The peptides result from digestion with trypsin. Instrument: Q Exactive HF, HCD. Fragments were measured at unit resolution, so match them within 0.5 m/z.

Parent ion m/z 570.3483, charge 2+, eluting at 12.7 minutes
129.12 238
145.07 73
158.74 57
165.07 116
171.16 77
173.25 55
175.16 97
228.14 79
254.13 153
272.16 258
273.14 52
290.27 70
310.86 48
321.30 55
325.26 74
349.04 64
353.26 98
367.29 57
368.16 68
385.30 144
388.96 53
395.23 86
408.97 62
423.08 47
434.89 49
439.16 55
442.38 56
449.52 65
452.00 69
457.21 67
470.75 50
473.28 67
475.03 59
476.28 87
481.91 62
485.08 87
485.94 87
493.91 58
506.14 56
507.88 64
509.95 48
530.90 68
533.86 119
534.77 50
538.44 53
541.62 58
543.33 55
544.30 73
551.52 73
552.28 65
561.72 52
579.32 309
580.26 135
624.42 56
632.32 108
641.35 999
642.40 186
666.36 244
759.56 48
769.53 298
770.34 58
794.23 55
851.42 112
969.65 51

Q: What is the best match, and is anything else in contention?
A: GLTVKPSGKPR
Certainty: very high, 99%

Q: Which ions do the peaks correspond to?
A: 175.16 (y_1) | 457.21 (y_4) | 544.30 (y_5) | 641.35 (y_6) | 321.30 (y_6²⁺) | 769.53 (y_7) | 385.30 (y_7²⁺) | 969.65 (y_9) | 171.16 (b_2) | 624.42 (y_6-NH3) | 476.28 (y_9-H2O²⁺) | 353.26 (b_4-H2O) | 579.32 (b_6-NH3) | 666.36 (b_7-NH3) | 851.42 (b_9-NH3) | 254.13 (b_3-H2O or y_2-H2O) | 272.16 (y_2 or b_3) | 580.26 (b_6-NH3+i) | 642.40 (y_6+i) | 770.34 (y_7+i)

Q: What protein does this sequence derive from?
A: Melanophilin (MLPH, Q9BV36), residues 497 to 507.

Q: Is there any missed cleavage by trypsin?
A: No.

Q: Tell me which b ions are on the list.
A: b2.